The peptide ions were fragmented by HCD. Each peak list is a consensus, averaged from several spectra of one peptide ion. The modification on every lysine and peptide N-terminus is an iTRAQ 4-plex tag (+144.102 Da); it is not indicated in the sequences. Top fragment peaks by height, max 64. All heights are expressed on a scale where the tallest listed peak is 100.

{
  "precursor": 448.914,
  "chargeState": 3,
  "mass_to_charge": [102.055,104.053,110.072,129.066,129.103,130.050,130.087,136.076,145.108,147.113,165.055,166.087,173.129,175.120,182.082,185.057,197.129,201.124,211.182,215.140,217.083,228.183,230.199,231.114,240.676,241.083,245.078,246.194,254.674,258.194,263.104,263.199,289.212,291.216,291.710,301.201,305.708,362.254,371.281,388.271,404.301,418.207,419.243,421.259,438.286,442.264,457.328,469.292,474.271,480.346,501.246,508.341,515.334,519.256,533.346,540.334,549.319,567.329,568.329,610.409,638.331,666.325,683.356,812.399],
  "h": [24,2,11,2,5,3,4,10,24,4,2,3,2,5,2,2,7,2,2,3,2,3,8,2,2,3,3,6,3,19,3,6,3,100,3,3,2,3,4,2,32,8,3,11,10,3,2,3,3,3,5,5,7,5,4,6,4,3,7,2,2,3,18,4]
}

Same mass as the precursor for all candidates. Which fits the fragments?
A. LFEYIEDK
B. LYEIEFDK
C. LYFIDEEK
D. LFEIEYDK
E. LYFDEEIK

Answer E: LYFDEEIK.

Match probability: 99%
Peak identities: 291.216 -> y1, 404.301 -> y2, 102.055 -> imm E, 145.108 -> intact tag, 258.194 -> b1, 683.356 -> b4, 421.259 -> b2, 136.076 -> imm Y, 230.199 -> a1, 515.334 -> y3-H2O, 568.329 -> b3, 540.334 -> a3, 533.346 -> y3, 812.399 -> b5, 245.078 -> internal-DE, 263.104 -> internal-FD, 217.083 -> internal-DE-CO